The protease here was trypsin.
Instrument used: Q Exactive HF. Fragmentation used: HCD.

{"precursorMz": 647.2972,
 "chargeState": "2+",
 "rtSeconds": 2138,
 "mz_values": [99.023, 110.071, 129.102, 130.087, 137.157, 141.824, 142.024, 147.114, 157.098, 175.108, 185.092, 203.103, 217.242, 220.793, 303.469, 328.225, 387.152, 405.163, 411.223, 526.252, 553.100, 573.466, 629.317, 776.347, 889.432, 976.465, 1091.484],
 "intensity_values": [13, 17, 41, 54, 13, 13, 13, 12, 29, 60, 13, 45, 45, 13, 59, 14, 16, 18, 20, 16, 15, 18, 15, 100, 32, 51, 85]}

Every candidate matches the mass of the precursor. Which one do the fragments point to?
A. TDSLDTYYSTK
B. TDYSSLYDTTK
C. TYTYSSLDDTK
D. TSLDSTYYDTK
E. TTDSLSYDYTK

Option E. Matched b and y ion counts: 1 for A, 1 for B, 1 for C, 2 for D and 9 for E.

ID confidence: very high
Marked peaks: 129.102 -> y1-H2O, 130.087 -> y1-NH3, 147.114 -> y1, 175.108 -> a2, 185.092 -> b2-H2O, 203.103 -> b2, 387.152 -> b4-H2O, 405.163 -> b4, 411.223 -> y3, 526.252 -> y4, 776.347 -> y6, 889.432 -> y7, 976.465 -> y8, 1091.484 -> y9